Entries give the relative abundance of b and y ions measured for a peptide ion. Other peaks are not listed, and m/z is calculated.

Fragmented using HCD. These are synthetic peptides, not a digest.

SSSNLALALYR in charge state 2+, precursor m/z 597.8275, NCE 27
175.07 120 (b2+)
175.12 50 (y1+)
338.18 100 (y2+)
376.15 70 (b4+)
451.27 130 (y3+)
489.23 160 (b5+)
510.80 10 (y9++)
522.30 410 (y4+)
560.27 50 (b6+)
635.39 540 (y5+)
673.35 20 (b7+)
706.42 1000 (y6+)
744.39 20 (b8+)
819.51 220 (y7+)
933.55 140 (y8+)
1020.58 140 (y9+)

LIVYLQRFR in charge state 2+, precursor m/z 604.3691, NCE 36
175.12 330 (y1+)
227.18 1000 (b2+)
303.68 10 (y4++)
322.19 120 (y2+)
326.24 240 (b3+)
360.22 50 (y5++)
441.75 140 (y6++)
478.29 50 (y3+)
489.31 70 (b4+)
491.29 450 (y7++)
547.83 300 (y8++)
606.35 110 (y4+)
719.43 150 (y5+)
882.49 300 (y6+)
886.55 130 (b7+)
981.56 320 (y7+)
1033.62 50 (b8+)
1094.65 30 (y8+)

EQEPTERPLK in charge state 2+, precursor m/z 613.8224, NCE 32
147.11 80 (y1+)
258.11 240 (b2+)
260.20 10 (y2+)
357.25 60 (y3+)
387.15 70 (b3+)
420.75 320 (y7++)
485.27 40 (y8++)
513.35 90 (y4+)
549.30 20 (y9++)
642.39 60 (y5+)
743.44 90 (y6+)
840.49 1000 (y7+)
870.40 20 (b7+)
969.54 330 (y8+)
1080.53 50 (b9+)

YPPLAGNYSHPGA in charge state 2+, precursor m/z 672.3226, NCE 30
244.13 540 (y3+)
261.12 360 (b2+)
316.15 80 (y6++)
358.18 60 (b3+)
381.19 60 (y4+)
468.22 50 (y5+)
471.26 60 (b4+)
542.26 210 (y11++)
590.79 1000 (y12++)
599.29 20 (b11++)
631.28 30 (y6+)
713.36 20 (b7+)
745.33 20 (y7+)
802.35 130 (y8+)
873.38 170 (y9+)
986.47 70 (y10+)
1083.52 750 (y11+)
1100.52 40 (b10+)
1180.57 10 (y12+)

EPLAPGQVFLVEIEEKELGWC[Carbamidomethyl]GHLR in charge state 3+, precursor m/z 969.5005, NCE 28
175.12 63 (y1+)
227.10 48 (b2+)
340.19 48 (b3+)
411.22 143 (b4+)
482.28 32 (y4+)
813.91 48 (y13++)
828.39 48 (y6+)
885.41 143 (y7+)
927.96 63 (y15++)
984.50 79 (y16++)
998.50 79 (y8+)
1058.04 175 (y17++)
1107.57 111 (y18++)
1127.54 95 (y9+)
1171.60 48 (y19++)
1200.11 111 (y20++)
1248.64 1000 (y21++)
1255.64 63 (y10+)
1284.16 127 (y22++)
1384.68 32 (y11+)
1513.72 63 (y12+)
1626.81 48 (y13+)
1755.85 48 (y14+)
1854.92 48 (y15+)

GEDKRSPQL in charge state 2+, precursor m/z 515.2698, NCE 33
132.10 158 (y1+)
187.07 877 (b2+)
260.16 70 (y2+)
302.10 158 (b3+)
357.21 211 (y3+)
364.72 754 (y6++)
385.69 175 (b7++)
422.24 895 (y7++)
444.25 70 (y4+)
449.72 509 (b8++)
486.76 140 (y8++)
586.29 211 (b5+)
600.35 456 (y5+)
673.33 316 (b6+)
728.44 474 (y6+)
770.38 105 (b7+)
843.47 1000 (y7+)
898.44 246 (b8+)

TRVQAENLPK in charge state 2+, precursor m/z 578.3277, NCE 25
147.11 30 (y1+)
244.17 1000 (y2+)
258.16 30 (b2+)
357.25 50 (y3+)
400.21 60 (b7++)
456.75 80 (b8++)
471.29 120 (y4+)
485.28 30 (b4+)
505.27 20 (b9++)
527.80 20 (y9++)
556.32 190 (b5+)
600.34 10 (y5+)
671.37 20 (y6+)
685.36 140 (b6+)
799.41 190 (b7+)
898.50 40 (y8+)
912.49 870 (b8+)

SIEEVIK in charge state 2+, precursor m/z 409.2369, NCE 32
147.11 220 (y1+)
201.12 210 (b2+)
260.20 390 (y2+)
330.17 30 (b3+)
359.27 150 (y3+)
365.72 20 (y6++)
459.21 20 (b4+)
488.31 150 (y4+)
617.35 1000 (y5+)
730.43 40 (y6+)

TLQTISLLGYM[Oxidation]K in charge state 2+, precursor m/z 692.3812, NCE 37
147.11 194 (y1+)
215.14 753 (b2+)
294.15 817 (y2+)
343.20 355 (b3+)
444.25 172 (b4+)
457.21 312 (y3+)
514.23 1000 (y4+)
627.32 602 (y5+)
740.40 204 (y6+)
827.43 634 (y7+)
940.52 183 (y8+)
1041.56 183 (y9+)
1169.62 65 (y10+)

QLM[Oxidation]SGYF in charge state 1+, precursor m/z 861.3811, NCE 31
166.09 208 (y1+)
242.15 1000 (b2+)
329.15 417 (y2+)
389.19 833 (b3+)
533.24 292 (b5+)
620.24 333 (y5+)

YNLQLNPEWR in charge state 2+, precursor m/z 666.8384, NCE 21
175.12 80 (y1+)
278.11 690 (b2+)
361.20 120 (y2+)
391.20 330 (b3+)
471.74 30 (y7++)
490.24 20 (y3+)
519.26 260 (b4+)
528.29 340 (y8++)
585.31 80 (y9++)
587.29 1000 (y4+)
632.34 300 (b5+)
701.34 820 (y5+)
746.38 300 (b6+)
814.42 740 (y6+)
942.48 540 (y7+)
972.48 40 (b8+)
1055.56 420 (y8+)
1158.56 30 (b9+)
1169.61 20 (y9+)

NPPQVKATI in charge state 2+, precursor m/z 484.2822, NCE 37
132.10 990 (y1+)
212.10 410 (b2+)
233.15 890 (y2+)
304.19 190 (y3+)
309.16 80 (b3+)
378.73 990 (y7++)
427.26 770 (y8++)
432.28 870 (y4+)
531.35 680 (y5+)
536.28 60 (b5+)
659.41 170 (y6+)
735.41 50 (b7+)
756.46 1000 (y7+)

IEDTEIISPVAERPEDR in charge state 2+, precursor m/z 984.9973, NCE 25
175.12 460 (y1+)
243.13 20 (b2+)
290.15 220 (y2+)
358.16 10 (b3+)
459.21 10 (b4+)
516.24 100 (y4+)
578.29 40 (y10++)
588.25 60 (b5+)
634.83 60 (y11++)
672.34 110 (y5+)
691.38 170 (y12++)
701.34 80 (b6+)
755.90 20 (y13++)
806.42 1000 (y14++)
814.42 30 (b7+)
863.93 360 (y15++)
872.42 20 (y7+)
901.45 30 (b8+)
928.46 20 (y16++)
1068.54 40 (y9+)
1155.58 50 (y10+)
1268.66 20 (y11+)
1297.65 20 (b12+)
1453.75 50 (b13+)
1679.85 100 (b15+)
1794.88 270 (b16+)

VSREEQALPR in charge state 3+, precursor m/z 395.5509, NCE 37
136.59 30 (y2++)
175.12 640 (y1+)
187.11 20 (b2+)
193.13 10 (y3++)
272.17 1000 (y2+)
343.21 80 (b3+)
385.26 310 (y3+)
456.29 610 (y4+)
472.25 70 (b4+)
499.77 100 (y8++)
543.29 920 (y9++)
584.35 140 (y5+)
601.29 270 (b5+)
713.39 90 (y6+)
729.35 180 (b6+)
800.39 90 (b7+)
842.44 140 (y7+)